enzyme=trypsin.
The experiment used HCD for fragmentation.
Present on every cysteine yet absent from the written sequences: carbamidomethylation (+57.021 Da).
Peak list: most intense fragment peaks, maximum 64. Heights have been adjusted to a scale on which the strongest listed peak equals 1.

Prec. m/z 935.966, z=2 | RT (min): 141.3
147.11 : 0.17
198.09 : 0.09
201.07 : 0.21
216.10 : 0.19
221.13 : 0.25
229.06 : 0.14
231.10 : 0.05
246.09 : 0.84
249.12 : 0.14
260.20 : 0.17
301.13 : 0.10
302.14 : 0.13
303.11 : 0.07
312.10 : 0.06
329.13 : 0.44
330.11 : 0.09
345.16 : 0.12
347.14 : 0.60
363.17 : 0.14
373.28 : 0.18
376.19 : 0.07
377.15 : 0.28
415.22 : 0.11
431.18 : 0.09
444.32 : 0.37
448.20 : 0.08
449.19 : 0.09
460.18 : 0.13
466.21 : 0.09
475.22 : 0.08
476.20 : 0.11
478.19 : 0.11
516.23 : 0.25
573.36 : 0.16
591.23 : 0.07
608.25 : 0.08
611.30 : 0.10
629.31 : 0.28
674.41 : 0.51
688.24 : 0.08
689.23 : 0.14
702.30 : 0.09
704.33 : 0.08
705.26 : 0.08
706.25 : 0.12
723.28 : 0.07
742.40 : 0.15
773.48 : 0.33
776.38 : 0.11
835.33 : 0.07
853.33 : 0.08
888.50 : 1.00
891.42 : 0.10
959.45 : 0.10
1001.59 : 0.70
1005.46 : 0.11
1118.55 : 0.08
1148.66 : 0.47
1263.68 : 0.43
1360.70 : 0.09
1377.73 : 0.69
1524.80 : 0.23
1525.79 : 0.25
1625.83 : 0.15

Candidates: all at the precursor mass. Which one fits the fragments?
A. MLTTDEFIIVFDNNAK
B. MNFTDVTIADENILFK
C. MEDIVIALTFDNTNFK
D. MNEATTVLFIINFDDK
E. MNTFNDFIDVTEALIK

E, namely MNTFNDFIDVTEALIK. b and y ions with a match: 1 for A, 4 for B, 1 for C, 3 for D and 18 for E.

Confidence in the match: 0.99
Labelled peaks: 888.50 is y8; 246.09 is b2; 1001.59 is y9; 1377.73 is y12; 347.14 is b3; 674.41 is y6; 1148.66 is y10; 329.13 is b3-H2O; 1263.68 is y11; 444.32 is y4; 773.48 is y7; 377.15 is internal-FND; 221.13 is internal-TF-CO; 1525.79 is y13 iso1; 1524.80 is y13; 216.10 is internal-NT; 373.28 is y3; 147.11 is y1; 260.20 is y2; 573.36 is y5; 1625.83 is y14; 229.06 is b2-NH3; 249.12 is internal-TF; 363.17 is internal-NTF; 302.14 is internal-TEA; 706.25 is b6-NH3; 345.16 is internal-NTF-H2O; 478.19 is internal-TFND; 415.22 is internal-TEAL; 476.20 is b4-H2O; 198.09 is internal-NT-H2O; 330.11 is b3-NH3; 1360.70 is y12-NH3; 705.26 is b6-H2O; 608.25 is b5; 723.28 is b6; 376.19 is internal-DFI; 231.10 is internal-TE